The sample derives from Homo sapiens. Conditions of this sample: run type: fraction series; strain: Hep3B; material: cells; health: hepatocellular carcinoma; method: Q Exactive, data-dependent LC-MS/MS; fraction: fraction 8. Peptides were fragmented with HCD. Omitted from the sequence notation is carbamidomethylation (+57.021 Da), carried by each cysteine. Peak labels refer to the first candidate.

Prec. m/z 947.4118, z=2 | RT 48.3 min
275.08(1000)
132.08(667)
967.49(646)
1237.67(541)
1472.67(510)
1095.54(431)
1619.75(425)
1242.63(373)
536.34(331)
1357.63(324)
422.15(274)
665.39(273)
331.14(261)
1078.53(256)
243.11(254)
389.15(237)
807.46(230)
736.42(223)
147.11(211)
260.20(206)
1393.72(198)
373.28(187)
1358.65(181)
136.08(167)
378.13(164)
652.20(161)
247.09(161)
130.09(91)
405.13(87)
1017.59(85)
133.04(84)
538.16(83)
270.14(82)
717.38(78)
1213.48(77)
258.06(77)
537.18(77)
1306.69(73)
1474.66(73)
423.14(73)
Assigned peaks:
  147.11 y1
  260.20 y2
  373.28 y3
  536.34 y4
  665.39 y5
  736.42 y6
  807.46 y7
  967.49 y8
  1095.54 y9
  1242.63 y10
  1472.67 y12
  1619.75 y13
  275.08 b2
  422.15 b3
  537.18 b4
  652.20 b5
  130.09 y1-NH3
  1078.53 y9-NH3
  258.06 b2-NH3
  405.13 b3-NH3
  247.09 a2
  378.13 int FDD
  538.16 int CFDD
  133.04 C(cam) immonium
  136.08 Y immonium
Rank 1: NCFDDFQCAAEYLIK
Conf.: high
Could also be: -
Molecular formula: C83H120N20O27S2 | Share of listed intensity explained: 68% | Cleavages seen: 13 of 14 | Source protein: Prolyl endopeptidase (PREP, P48147) | Protein positions: 525-539 | Protein's organism: Homo sapiens | Observed mass: 1892.809 Da